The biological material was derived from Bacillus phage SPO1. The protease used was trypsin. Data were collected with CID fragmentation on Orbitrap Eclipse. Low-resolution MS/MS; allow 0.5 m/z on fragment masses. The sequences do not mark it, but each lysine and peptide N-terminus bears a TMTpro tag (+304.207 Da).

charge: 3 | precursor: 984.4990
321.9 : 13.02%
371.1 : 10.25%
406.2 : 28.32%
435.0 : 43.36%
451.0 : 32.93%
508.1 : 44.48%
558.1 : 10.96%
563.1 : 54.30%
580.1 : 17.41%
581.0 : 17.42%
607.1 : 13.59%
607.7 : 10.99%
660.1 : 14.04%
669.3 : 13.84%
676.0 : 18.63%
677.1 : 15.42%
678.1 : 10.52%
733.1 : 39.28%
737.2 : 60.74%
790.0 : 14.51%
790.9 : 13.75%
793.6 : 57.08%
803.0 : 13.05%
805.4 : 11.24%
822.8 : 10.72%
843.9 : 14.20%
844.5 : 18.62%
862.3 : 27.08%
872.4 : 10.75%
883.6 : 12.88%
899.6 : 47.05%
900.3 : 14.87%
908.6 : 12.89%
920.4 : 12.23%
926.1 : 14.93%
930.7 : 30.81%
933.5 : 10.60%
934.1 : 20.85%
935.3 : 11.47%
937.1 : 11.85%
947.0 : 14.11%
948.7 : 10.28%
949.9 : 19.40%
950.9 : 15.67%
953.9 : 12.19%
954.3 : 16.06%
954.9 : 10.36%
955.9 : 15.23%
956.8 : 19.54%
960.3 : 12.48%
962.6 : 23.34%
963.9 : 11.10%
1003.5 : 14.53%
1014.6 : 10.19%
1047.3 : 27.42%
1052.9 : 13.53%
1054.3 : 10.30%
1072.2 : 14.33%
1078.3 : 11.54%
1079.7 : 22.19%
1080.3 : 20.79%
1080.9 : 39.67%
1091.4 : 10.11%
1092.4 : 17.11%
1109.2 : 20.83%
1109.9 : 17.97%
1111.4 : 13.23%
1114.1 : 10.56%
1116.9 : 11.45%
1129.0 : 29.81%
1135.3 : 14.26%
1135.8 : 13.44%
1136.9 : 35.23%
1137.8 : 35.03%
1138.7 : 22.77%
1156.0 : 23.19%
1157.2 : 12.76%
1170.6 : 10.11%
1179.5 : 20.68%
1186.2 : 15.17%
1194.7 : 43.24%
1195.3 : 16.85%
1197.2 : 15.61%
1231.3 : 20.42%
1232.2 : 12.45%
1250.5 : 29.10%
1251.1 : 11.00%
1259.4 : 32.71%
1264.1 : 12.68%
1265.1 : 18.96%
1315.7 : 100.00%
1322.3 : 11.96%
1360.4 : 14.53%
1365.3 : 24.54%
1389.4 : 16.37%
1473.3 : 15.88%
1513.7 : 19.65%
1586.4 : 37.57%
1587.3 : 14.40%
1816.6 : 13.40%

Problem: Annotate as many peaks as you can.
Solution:
  321.9 y2
  406.2 b1
  435.0 y3
  563.1 y4
  676.0 y5
  733.1 y6
  737.2 b11^2+
  793.6 b12^2+
  844.5 b13^2+
  862.3 y7
  1078.3 y9
  1109.9 b18^2+
  1111.4 y20^2+
  1135.3 y10
  1194.7 b20^2+
  1231.3 b9
  1232.2 b9 13C
  1259.4 b21^2+
  1315.7 b22^2+
  1360.4 b10
  1365.3 y12
  1586.4 b12
  1587.3 b12 13C
  1816.6 b14

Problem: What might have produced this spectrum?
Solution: TPINEDGTVEIITEGSEEGLQIM[Oxidation]R
Certainty: 99%

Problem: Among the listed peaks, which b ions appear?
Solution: b1, b9, b10, b11, b12, b13, b14, b18, b20, b21 and b22.

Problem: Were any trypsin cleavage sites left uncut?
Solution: Zero missed sites.

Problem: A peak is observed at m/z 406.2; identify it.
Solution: At m/z 406.2: b1, corresponding to the first residue (T), charge 1+.

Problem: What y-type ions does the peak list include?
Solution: y2, y3, y4, y5, y6, y7, y9, y10, y12 and y20.